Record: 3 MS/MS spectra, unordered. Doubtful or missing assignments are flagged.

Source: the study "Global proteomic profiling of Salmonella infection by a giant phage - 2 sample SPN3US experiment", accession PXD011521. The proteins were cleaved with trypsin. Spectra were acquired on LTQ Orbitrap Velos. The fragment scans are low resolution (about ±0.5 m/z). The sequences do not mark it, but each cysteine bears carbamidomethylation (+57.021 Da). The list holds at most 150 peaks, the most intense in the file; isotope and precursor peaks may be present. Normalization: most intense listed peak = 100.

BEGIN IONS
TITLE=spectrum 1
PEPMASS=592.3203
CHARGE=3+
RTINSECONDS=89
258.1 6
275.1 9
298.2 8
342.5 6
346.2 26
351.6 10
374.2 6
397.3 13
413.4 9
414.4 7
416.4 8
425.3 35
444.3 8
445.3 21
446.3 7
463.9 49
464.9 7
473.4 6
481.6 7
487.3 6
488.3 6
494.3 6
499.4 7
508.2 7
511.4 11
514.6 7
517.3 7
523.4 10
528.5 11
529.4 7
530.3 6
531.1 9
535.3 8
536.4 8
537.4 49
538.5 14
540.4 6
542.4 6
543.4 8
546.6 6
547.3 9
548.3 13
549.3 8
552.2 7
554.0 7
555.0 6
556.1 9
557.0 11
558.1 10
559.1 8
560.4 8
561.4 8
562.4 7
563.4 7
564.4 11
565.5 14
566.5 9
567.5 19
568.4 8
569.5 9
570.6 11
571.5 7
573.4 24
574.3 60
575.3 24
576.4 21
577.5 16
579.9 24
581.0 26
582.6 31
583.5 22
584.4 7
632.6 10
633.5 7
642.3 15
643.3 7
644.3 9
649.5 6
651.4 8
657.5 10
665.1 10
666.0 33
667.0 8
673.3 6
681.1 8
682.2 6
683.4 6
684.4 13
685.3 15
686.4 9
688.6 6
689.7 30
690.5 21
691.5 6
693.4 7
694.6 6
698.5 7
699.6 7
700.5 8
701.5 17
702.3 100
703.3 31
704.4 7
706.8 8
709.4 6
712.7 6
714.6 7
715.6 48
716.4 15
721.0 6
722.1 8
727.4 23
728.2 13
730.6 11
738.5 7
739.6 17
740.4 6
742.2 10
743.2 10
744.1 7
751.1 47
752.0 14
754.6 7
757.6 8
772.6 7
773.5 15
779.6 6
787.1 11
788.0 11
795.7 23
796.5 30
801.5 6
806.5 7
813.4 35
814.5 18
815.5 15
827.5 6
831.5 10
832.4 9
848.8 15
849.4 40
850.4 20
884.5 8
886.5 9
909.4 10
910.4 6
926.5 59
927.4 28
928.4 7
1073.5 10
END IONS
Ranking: {"IAIVNMGNLFQQ(deam)VAQK": "75%", "IAIVNMGNLFQ(deam)QVAQK": "25%"}
Too few site-determining ions to place the modification firmly.
Marked peaks, taking the likeliest candidate: y2 (275.1), b3 (298.2), y3 (346.2), b4 (397.3), y7 2+ (425.3), y4 (445.3), y4 13C (446.3), b9 2+ (463.9), b5-NH3 (494.3), b5 (511.4), b10 2+ (537.4), y10 2+ (567.5), y5 (574.3), y5 13C (575.3), b12 2+ (666.0), y6-NH3 (685.3), y12 2+ (689.7), y6 (702.3), y6 13C (703.3), b13 2+ (715.6), y13 2+ (739.6), b14 2+ (751.1), b8 (813.4), b8 13C (814.5), y15 2+ (831.5), y7 (849.4), y7 13C (850.4), b9 (926.5), b9 13C (927.4), b10 (1073.5)

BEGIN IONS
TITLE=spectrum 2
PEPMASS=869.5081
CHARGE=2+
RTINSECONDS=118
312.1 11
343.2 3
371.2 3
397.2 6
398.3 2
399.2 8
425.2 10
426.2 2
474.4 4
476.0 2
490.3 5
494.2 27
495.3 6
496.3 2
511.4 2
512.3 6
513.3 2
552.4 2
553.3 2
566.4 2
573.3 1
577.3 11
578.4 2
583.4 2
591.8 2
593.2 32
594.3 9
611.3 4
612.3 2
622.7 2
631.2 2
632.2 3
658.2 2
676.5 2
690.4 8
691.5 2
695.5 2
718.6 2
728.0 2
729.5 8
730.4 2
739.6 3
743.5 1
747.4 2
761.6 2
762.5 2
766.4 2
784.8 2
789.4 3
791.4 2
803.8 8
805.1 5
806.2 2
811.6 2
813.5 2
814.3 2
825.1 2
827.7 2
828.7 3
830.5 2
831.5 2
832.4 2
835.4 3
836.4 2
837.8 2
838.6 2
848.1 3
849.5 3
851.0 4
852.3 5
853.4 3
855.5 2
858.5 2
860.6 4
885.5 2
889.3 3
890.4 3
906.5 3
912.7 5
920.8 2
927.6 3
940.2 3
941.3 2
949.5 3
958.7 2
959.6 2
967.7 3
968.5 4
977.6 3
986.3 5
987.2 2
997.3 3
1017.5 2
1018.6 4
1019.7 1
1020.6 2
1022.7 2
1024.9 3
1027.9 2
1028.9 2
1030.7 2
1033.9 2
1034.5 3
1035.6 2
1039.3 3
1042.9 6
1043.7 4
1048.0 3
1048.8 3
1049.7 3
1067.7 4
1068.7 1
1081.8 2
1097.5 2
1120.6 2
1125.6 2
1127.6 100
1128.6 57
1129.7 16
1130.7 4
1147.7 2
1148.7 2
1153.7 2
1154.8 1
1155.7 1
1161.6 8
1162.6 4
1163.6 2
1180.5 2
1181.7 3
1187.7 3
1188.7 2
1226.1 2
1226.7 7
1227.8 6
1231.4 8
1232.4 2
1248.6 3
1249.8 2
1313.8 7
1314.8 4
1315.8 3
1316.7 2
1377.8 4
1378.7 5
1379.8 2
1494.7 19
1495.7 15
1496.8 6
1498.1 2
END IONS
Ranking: {"(+26)-VADLSVPQLVLSFVPK": "85%"}
Calculated monoisotopic mass: 1737.0077 Da | Mass error: -3.5 ppm
Marked peaks: b3 (312.1), y3 (343.2), a4 (397.2), b4 (425.2), b4 13C (426.2), y4 (490.3), b5-H2O (494.2), b5-H2O 13C (495.3), b5 (512.3), b5 13C (513.3), y5 (577.3), y5 13C (578.4), b6-H2O (593.2), b6-H2O 13C (594.3), b6 (611.3), b6 13C (612.3), y7 (789.4), b9 (949.5), y10 (1127.6), y10 13C (1128.6), b11 (1161.6), b11 13C (1162.6), y11 (1226.7), y11 13C (1227.8), b12 (1248.6), b12 13C (1249.8), y12 (1313.8), y12 13C (1314.8), b13-H2O (1377.8), b13-NH3 (1378.7), b13-NH3 13C (1379.8), b14 (1494.7), b14 13C (1495.7)

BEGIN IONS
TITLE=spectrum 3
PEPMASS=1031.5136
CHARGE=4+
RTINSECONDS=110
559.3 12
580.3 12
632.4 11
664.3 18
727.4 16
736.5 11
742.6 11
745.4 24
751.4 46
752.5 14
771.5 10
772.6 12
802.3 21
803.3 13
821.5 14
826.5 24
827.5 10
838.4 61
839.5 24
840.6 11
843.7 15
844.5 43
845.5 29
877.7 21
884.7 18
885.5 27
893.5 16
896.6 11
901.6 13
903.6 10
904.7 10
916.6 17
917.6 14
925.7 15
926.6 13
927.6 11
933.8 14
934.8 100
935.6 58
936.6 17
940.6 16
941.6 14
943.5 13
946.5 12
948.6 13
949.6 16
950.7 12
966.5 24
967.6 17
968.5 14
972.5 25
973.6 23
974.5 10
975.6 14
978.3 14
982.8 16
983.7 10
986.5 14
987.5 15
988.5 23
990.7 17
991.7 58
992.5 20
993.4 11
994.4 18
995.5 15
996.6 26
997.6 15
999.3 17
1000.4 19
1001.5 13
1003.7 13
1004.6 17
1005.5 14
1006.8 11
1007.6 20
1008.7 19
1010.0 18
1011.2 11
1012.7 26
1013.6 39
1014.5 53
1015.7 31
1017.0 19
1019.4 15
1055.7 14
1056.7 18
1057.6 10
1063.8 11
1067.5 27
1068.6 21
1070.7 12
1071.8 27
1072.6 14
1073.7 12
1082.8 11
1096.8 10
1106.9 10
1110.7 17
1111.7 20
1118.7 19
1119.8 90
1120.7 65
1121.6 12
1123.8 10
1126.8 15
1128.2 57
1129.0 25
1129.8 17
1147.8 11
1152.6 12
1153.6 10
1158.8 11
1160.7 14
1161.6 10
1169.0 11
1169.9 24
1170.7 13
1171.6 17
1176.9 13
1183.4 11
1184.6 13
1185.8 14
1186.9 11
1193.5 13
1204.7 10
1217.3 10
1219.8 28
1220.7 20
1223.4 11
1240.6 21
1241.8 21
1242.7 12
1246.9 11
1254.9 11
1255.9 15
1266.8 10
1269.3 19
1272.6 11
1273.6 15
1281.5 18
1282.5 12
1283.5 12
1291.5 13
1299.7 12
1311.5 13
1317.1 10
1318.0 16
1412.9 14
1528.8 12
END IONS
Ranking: {"SSVTEGALVQN(deam)GQASALATVQQLDPIYVDVTQSSNDFLR": "60%", "SSVTEGALVQNGQ(deam)ASALATVQQLDPIYVDVTQSSNDFLR": "15%", "SSVTEGALVQ(deam)NGQASALATVQQLDPIYVDVTQSSNDFLR": "5%"}
Too few site-determining ions to place the modification firmly.
Marked peaks, taking the likeliest candidate: y5 (664.3), b8-H2O (727.4), b8 (745.4), y6 (751.4), y6 13C (752.5), y7 (838.4), y7 13C (839.5), b9 (844.5), b9 13C (845.5), b20 2+ (943.5), y8 (966.5), y8 13C (967.6), b10 (972.5), y17 2+ (991.7), b21 2+ (1007.6), y9 (1067.5), y9 13C (1068.6), y19 2+ (1119.8), b23 2+ (1128.2), b24 2+ (1185.8), y21 2+ (1219.8), b13 (1272.6), y11 (1281.5), y11 13C (1282.5), b30 2+ (1528.8)